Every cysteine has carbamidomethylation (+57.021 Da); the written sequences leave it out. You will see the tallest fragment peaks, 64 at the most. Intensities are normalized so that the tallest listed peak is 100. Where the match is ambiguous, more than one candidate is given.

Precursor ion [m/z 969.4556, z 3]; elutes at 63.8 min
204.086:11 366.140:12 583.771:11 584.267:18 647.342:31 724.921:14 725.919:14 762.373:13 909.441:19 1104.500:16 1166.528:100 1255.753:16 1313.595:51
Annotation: 647.342 = y6 | 762.373 = y7 | 909.441 = y8 | 1166.528 = y10 | 583.771 = y10++ | 1313.595 = y11 | 1104.500 = b10
Possible identities:
* VGVDPDQETYINYVFPCFDSAQSVR - 90%
PTMs: only the fixed ones | Elemental formula: C129H188N32O43S | Theoretical neutral mass: 2905.3229 Da | Mass error: +7.6 ppm | Backbone bonds with an ion: 6 of 24 | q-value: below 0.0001 | Taxon: Mus musculus | Measured neutral mass: 2905.345 Da | Order taken from the database: V1-Y10, I11-V14, P16-C17, S20-R25

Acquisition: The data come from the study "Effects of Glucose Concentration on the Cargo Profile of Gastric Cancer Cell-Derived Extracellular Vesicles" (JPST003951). The sample was obtained from Mus musculus. Sample details: strain: GAN-KP gastric cancer cells; material: extracellular vesicles from conditioned medium. Enzyme used for proteolysis: trypsin. Instrument for these spectra: Q Exactive.